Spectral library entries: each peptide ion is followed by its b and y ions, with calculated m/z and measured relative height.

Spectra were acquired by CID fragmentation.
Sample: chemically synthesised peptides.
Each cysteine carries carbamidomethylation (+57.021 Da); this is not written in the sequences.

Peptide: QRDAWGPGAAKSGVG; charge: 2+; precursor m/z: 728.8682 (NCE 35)
285.17, 7 = b2; 372.21, 21 = y9^2; 400.19, 100 = b3; 400.72, 21 = y10^2; 447.26, 36 = y5
471.23, 14 = b4; 518.29, 36 = y6; 529.27, 7 = y12^2; 569.79, 14 = b11^2; 586.79, 43 = y13^2
589.33, 7 = y7; 613.31, 64 = b12^2; 641.82, 29 = b13^2; 646.35, 21 = y8; 657.31, 100 = b5
664.84, 29 = y14^2; 691.35, 71 = b14^2; 714.33, 50 = b6; 743.40, 36 = y9; 800.43, 64 = y10
868.41, 14 = b8; 939.44, 57 = b9; 986.51, 14 = y11; 1010.48, 93 = b10; 1057.54, 50 = y12
1138.58, 21 = b11; 1172.57, 14 = y13

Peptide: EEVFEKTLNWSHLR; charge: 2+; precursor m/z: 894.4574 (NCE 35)
288.20, 4 = y2; 358.16, 6 = b3; 425.26, 12 = y3; 488.75, 2 = b8^2; 505.23, 4 = b4
512.29, 29 = y4; 513.78, 8 = y8^2; 577.83, 14 = y9^2; 634.27, 12 = b5; 642.35, 10 = y10^2
698.37, 39 = y5; 715.88, 41 = y11^2; 762.37, 6 = b6; 765.41, 57 = y12^2; 812.42, 55 = y6
829.94, 10 = y13^2; 863.41, 18 = b7; 925.50, 43 = y7; 976.50, 6 = b8; 1026.55, 100 = y8
1090.54, 6 = b9; 1154.64, 49 = y9; 1276.62, 6 = b10; 1283.69, 20 = y10; 1363.65, 4 = b11
1430.75, 10 = y11; 1500.71, 6 = b12; 1613.80, 8 = b13

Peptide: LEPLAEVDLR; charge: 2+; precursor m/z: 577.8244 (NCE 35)
243.13, 7 = b2; 288.20, 5 = y2; 340.19, 1 = b3; 403.23, 2 = y3; 453.27, 1 = b4
456.76, 100 = y8^2; 502.30, 4 = y4; 521.28, 3 = y9^2; 524.31, 3 = b5; 631.34, 3 = y5
702.38, 4 = y6; 752.42, 2 = b7; 815.46, 2 = y7; 867.45, 2 = b8; 912.51, 25 = y8

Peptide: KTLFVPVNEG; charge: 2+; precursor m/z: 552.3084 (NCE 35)
319.12, 3 = y3; 490.30, 6 = b4; 515.25, 100 = y5; 589.37, 72 = b5; 614.31, 5 = y6
761.38, 1 = y7; 785.49, 6 = b7; 899.53, 5 = b8

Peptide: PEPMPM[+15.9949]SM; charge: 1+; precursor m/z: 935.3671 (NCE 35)
384.13, 1 = y3; 455.20, 5 = b4; 481.18, 92 = y4; 552.25, 2 = b5; 612.22, 2 = y5
699.28, 4 = b6; 709.27, 100 = y6; 786.32, 6 = b7; 838.31, 2 = y7

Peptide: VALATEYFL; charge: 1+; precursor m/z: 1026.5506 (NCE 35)
456.28, 1 = b5; 571.28, 1 = y4; 585.32, 15 = b6; 672.32, 6 = y5; 743.36, 5 = y6
748.39, 52 = b7; 856.45, 13 = y7; 895.46, 100 = b8